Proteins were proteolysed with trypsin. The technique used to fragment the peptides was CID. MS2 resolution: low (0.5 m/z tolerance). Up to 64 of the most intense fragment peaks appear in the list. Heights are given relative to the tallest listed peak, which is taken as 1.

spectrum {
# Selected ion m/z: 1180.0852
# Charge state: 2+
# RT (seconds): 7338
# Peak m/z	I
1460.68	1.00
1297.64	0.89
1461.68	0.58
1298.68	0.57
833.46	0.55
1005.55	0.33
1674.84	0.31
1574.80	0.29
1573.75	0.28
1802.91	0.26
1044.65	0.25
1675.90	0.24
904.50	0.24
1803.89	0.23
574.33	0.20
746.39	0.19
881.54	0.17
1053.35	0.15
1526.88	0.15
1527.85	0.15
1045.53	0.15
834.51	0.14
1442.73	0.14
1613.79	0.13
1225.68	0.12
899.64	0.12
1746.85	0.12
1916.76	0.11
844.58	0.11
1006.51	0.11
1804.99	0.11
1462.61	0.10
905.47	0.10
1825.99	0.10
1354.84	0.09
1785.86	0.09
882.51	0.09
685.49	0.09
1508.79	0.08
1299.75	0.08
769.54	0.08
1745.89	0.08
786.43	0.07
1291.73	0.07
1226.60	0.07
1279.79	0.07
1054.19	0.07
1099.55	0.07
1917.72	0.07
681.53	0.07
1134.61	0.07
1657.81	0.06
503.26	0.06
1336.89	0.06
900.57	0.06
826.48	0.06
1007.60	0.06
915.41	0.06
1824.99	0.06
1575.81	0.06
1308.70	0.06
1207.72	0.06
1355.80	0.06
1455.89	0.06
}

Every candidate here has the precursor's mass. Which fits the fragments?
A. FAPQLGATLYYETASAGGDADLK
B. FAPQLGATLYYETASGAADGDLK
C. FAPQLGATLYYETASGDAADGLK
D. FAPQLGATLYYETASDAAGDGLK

Which one? C, FAPQLGATLYYETASGDAADGLK.

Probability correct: 99%
Assignments: 574.33 = y6+, 685.49 = b7+, 746.39 = y8+, 769.54 = b8-NH3+, 786.43 = b8+, 833.46 = y9+, 834.51 = y9+ M+1, 881.54 = b9-H2O+, 899.64 = b9+, 900.57 = b9+ M+1, 904.50 = y10+, 905.47 = y10+ M+1, 1005.55 = y11+, 1006.51 = y11+ M+1, 1044.65 = b10-H2O+, 1134.61 = y12+, 1207.72 = b11-H2O+, 1225.68 = b11+, 1226.60 = b11+ M+1, 1297.64 = y13+, 1298.68 = y13+ M+1, 1354.84 = b12+, 1355.80 = b12+ M+1, 1442.73 = y14-H2O+, 1455.89 = b13+, 1460.68 = y14+, 1461.68 = y14+ M+1, 1508.79 = b14-H2O+, 1526.88 = b14+, 1527.85 = b14+ M+1, 1573.75 = y15+, 1574.80 = y15+ M+1, 1613.79 = b15+, 1657.81 = y16-NH3+, 1674.84 = y16+, 1675.90 = y16+ M+1, 1745.89 = y17+, 1785.86 = b17+, 1802.91 = y18+, 1803.89 = y18+ M+1